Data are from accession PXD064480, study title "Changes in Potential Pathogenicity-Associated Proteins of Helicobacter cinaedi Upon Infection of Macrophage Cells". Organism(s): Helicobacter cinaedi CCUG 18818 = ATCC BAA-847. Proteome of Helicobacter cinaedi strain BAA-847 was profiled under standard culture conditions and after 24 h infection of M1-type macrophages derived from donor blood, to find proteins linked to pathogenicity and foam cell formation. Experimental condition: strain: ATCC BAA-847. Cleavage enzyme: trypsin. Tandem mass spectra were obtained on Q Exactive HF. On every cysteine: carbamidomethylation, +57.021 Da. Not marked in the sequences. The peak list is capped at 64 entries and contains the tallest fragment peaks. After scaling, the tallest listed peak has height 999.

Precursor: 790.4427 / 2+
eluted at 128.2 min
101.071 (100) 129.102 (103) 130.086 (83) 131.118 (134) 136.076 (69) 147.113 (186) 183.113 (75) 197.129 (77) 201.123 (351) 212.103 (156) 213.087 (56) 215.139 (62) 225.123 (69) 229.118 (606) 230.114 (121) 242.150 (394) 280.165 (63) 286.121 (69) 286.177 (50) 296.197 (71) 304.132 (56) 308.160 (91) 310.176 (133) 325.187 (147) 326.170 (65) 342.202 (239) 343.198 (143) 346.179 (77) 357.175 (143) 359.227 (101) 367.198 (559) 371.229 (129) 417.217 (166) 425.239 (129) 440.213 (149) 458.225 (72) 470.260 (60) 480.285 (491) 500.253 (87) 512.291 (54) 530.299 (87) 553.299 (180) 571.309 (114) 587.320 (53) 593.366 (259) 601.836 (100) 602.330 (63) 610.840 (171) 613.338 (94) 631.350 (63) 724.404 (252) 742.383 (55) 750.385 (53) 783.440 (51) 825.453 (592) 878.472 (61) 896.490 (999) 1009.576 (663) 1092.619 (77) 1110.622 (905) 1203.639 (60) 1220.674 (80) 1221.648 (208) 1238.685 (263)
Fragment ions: 147.113 y1 +K, 310.176 y2 +Y, 367.198 y3 +G, 480.285 y4 +L, 593.366 y5 +L, 724.404 y6 +M, 825.453 y7 +T, 896.490 y8 +A, 1009.576 y9 +L, 1110.622 y10 +T, 1238.685 y11 +Q, 229.118 b2 +LD, 342.202 b3 +I, 470.260 b4 +Q, 571.309 b5 +T, 129.102 y1-H2O, 130.086 y1-NH3, 878.472 y8-H2O, 1092.619 y10-H2O, 1220.674 y11-H2O, 1221.648 y11-NH3, 610.840 y11-H2O 2+, 553.299 b5-H2O, 201.123 a2, 197.129 int(TL-H2O), 212.103 int(QT-H2O), 215.139 int(TL), 230.114 int(QT), 242.150 int(IQ), 286.121 int(ATM-H2O), 286.177 int(TLA), 304.132 int(ATM), 325.187 int(IQT-H2O), 343.198 int(IQT), 346.179 int(TML), 357.175 int(DIQ), 417.217 int(LATM), 458.225 int(DIQT), 101.071 immonium Q, 136.076 immonium Y
Peptide: LDIQTLATMLLGYK, 99%
Modifications: none
Molecular formula: C72H122N16O21S
Monoisotopic mass: 1578.8691 Da
Measured neutral mass: 1578.871 Da